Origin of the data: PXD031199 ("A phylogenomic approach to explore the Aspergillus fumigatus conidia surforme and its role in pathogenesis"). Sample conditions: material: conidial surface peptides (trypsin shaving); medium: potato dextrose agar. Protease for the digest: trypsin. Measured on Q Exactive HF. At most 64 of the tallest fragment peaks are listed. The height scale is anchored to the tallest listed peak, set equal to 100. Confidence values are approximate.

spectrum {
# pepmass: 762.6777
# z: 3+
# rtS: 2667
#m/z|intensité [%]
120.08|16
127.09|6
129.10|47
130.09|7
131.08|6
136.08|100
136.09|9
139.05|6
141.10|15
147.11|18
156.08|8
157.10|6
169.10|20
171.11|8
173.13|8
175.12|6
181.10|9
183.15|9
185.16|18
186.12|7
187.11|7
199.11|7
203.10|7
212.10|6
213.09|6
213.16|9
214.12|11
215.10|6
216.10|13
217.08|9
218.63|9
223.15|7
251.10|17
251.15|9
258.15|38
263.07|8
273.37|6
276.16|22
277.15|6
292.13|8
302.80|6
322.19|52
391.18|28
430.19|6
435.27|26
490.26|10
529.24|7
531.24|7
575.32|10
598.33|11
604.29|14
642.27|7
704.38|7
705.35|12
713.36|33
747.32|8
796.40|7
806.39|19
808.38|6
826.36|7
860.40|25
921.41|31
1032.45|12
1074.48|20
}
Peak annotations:
- 147.11: y1 +K
- 276.16: y2 +E
- 391.18: y3 +D
- 604.29: y5 +NV
- 705.35: y6 +T
- 806.39: y7 +T
- 921.41: y8 +D
- 322.19: b3 +IAH
- 435.27: b4 +L
- 598.33: b5 +Y
- 713.36: b6 +D
- 860.40: b7 +M(+15.99)
- 1074.48: b9 +VD
- 129.10: y1-H2O
- 130.09: y1-NH3
- 258.15: y2-H2O
- 1032.45: y9-NH3
- 796.40: b7-CH4SO
- 186.12: int. NV-CO
- 187.11: int. VD-CO
- 203.10: int. TT
- 214.12: int. NV
- 215.10: int. VD
- 216.10: int. TN
- 217.08: int. DT
- 223.15: int. HL-CO
- 251.15: int. HL
- 263.07: int. DM(+15.99)
- 277.15: int. LY
- 430.19: int. TNVD
- 529.24: int. HLYD
- 136.08: imm(Y)
Putative peptide: IAHLYDM(+15.99)VDYQDTTNVDEK
Estimated confidence: 99%
Modifications: oxidation on M7 | Formula: C98H148N24O37S | Order taken from the database: I1-H3, V8-D9, Y10-Q11, N15-V16